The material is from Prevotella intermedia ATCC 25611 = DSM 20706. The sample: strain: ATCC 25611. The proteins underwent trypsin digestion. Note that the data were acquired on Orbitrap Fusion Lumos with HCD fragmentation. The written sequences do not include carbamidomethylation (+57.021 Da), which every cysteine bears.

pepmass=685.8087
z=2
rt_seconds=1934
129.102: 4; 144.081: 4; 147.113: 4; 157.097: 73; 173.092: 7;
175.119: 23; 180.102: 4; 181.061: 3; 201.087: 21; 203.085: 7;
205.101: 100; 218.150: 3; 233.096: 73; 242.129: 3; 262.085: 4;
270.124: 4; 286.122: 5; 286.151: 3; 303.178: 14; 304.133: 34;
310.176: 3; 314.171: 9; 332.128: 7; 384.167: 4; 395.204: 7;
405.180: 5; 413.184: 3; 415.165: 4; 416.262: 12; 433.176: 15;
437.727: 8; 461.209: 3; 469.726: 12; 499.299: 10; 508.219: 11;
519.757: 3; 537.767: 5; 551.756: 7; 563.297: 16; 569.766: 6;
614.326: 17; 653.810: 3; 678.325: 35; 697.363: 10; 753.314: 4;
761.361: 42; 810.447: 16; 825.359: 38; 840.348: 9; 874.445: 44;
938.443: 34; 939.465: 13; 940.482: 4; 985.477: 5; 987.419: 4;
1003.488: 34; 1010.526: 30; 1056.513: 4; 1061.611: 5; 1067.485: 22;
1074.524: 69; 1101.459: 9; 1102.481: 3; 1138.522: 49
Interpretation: TMAELM[Oxidation]DM[Oxidation]LQR (99%)
Monoisotopic mass: 1369.6040 Da
Explained intensity: 75%
Bonds covered: 9 of 10
Precursor neutral mass: 1369.603 Da
Order taken from the database: T1-M2
Interpreted peaks:
173.09: AE-CO internal
175.12: y1
201.09: AE internal
203.09: MA internal
205.10: a2
233.10: b2
286.12: b3-H2O
286.15: y2-NH3
303.18: y2
304.13: b3
314.17: AEL internal
332.13: MAE internal
405.18: a4
413.18: y6 2+
415.17: b4-H2O
416.26: y3
433.18: b4
437.73: y7-CH4SO 2+
461.21: y7-NH3 2+
469.73: y7 2+
499.30: y4-CH4SO
537.77: y9-CH4SO 2+
563.30: y4
569.77: y9 2+
614.33: y5-CH4SO
653.81: precursor-CH4SO 2+
678.33: y5
761.36: y6-CH4SO
825.36: y6
874.45: y7-CH4SO
938.44: y7
1003.49: y8-CH4SO
1067.49: y8
1074.52: y9-CH4SO
1138.52: y9